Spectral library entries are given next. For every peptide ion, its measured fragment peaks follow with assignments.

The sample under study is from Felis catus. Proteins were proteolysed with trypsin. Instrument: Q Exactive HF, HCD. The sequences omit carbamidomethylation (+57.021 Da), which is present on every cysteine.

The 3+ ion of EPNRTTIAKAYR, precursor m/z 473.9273
69.071	4	?
70.066	11	imm P
72.082	16	?
84.045	12	imm E-18
84.082	12	imm K-17
86.097	100	imm L/I
88.040	2	?
98.097	6	?
102.055	19	a1
104.053	3	?
110.072	8	?
112.087	1	imm R-17
115.087	4	?
120.081	16	?
129.103	12	?
130.051	1	?
130.069	17	?
130.085	4	?
132.081	2	?
136.076	8	imm Y
147.113	6	?
157.134	3	?
158.063	4	?
158.092	2	y1-17
159.092	12	?
166.086	3	?
170.060	9	?
173.128	1	?
175.119	9	y1
183.149	3	?
185.129	3	?
197.129	1	?
199.181	6	?
200.140	3	?
201.105	10	?
201.124	6	?
207.113	3	?
215.139	3	?
226.155	3	?
228.134	3	?
229.100	24	?
229.119	2	?
243.134	2	?
286.186	3	?
303.146	2	?
315.145	1	?
326.171	4	?
338.182	4	y2
342.185	6	?
358.163	1	?
409.220	7	y3
423.226	3	?
446.275	1	?
457.212	32	?
457.284	1	?
466.277	4	?
480.257	12	?
537.316	11	y4
570.296	1	int. PNRTT
591.325	1	y5-17
593.341	3	?
608.352	17	y5
648.375	3	?
721.426	6	?
Confidence: near certain

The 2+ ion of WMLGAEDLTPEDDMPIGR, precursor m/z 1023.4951
141.102	9	?
143.118	5	int. LG-28
144.081	9	?
147.113	15	?
149.071	26	?
155.081	11	?
159.092	36	imm W
169.098	20	?
169.134	10	?
171.113	16	int. LG
172.072	21	?
175.119	38	y1
181.098	10	int. TP-18
183.113	9	?
183.149	14	int. PI-28
185.091	8	?
197.129	18	int. LT-18
199.108	8	int. TP
199.180	9	?
200.103	26	?
201.087	5	int. AE
201.124	12	int. DL-28
211.144	13	int. PI
212.103	13	?
215.139	12	int. LT
216.098	9	?
218.100	18	?
226.119	11	?
227.175	9	?
228.134	11	?
229.119	14	int. DL
232.140	9	y2
240.135	5	?
242.128	9	?
242.151	9	int. LGA
271.141	10	?
283.140	13	?
287.136	9	?
290.133	48	a2
297.156	11	?
299.172	14	?
302.151	9	int. MLG
315.144	9	?
318.128	33	b2
373.188	5	int. MLGA
425.247	5	y4-17
442.279	30	y4
449.254	5	?
486.216	8	?
573.320	64	y5
688.345	33	y6
803.363	13	y7
925.519	10	?
1029.468	100	y9
1086.489	5	?
1130.521	30	y10
1131.508	10	?
1243.595	28	y11
1244.614	9	?
1358.636	21	y12
1487.672	17	y13
1615.722	27	y15
1728.768	16	?
1729.846	5	?
Confidence: very likely

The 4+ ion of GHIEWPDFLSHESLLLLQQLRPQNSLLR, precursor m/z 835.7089
233.165	6	?
239.115	6	int. HE-28
243.135	13	int. IE
267.108	10	int. HE
280.176	7	a3
288.136	13	?
290.161	15	b3-18
298.118	7	?
308.172	86	b3
332.160	6	?
354.140	11	int. SHE
360.156	47	int. PDF
408.186	7	?
409.218	9	a4
437.216	55	b4
445.247	10	?
473.239	8	int. PDFL
560.268	6	?
579.302	7	?
595.304	14	a5
623.295	29	b5
667.335	8	?
676.892	11	y11^2+
697.326	6	?
720.087	12	y18^3+
733.436	19	y12^2+
749.090	6	y19^3+
780.423	6	?
789.979	31	y13^2+
826.371	7	?
827.479	32	y7
828.472	8	?
846.521	32	y14^2+
874.155	6	y22^3+
900.497	9	?
903.063	23	y15^2+
906.517	49	y23^3+
946.580	100	y16^2+
962.861	16	?
966.544	10	y8-17
968.540	11	y24^3+
968.870	25	y24^3+ M+1
982.438	6	b8
1002.089	7	y17-18^2+
1002.585	11	y17-17^2+
1005.882	7	?
1006.535	5	?
1011.100	87	y17^2+
1071.114	6	y18-17^2+
1079.632	62	y18^2+
1114.130	8	y19-18^2+
1114.641	17	y19-17^2+
1123.150	91	y19^2+
1179.697	29	y20^2+
1207.682	7	y10-17
1253.226	19	y21^2+
1310.748	15	y22^2+
1311.231	17	?
1335.760	12	y11-17
1350.741	8	y23-17^2+
1359.259	42	y23^2+
1448.824	9	y12-17
1449.803	6	?
1561.916	6	y13-17
Confidence: near certain

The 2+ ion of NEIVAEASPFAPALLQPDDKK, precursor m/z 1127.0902
169.098	9	int. AP
171.113	6	int. VA
175.119	12	?
185.092	7	int. SP
201.088	7	int. AE
212.103	7	?
213.160	6	int. IV
216.098	19	a2
226.083	12	b2-18
226.119	19	int. QP
240.134	6	int. APA
244.093	93	b2
275.208	13	y2
281.070	7	?
282.181	9	int. PAL
316.166	7	int. PFA
328.114	7	int. PDD
329.183	10	a3
330.112	7	?
339.166	8	b3-18
340.151	8	b3-17
341.147	13	int. QPD
352.108	11	?
354.178	10	?
357.177	100	b3
371.193	6	int. VAEA
383.192	7	?
390.236	8	y3
395.272	6	?
414.204	6	?
443.194	6	?
456.243	17	b4
477.760	7	?
523.327	17	int. PALLQ
527.286	10	b5
584.302	8	y5-18
597.347	7	?
602.316	58	y5
656.326	9	b6
712.359	11	y6-18
713.351	19	y6-17
730.375	6	y6
801.448	17	?
838.488	10	?
843.456	14	y7
850.435	7	?
888.470	13	?
936.491	6	?
953.518	18	?
954.511	23	?
956.530	11	?
1062.515	9	?
1095.034	23	?
1124.634	43	y10
1195.675	11	y11
1342.759	7	?
1368.676	6	?
1408.723	7	?
1439.794	50	y13
1526.828	23	y14
1597.861	16	y15
1726.924	7	?
1727.902	6	?
1797.943	12	y17
Confidence: near certain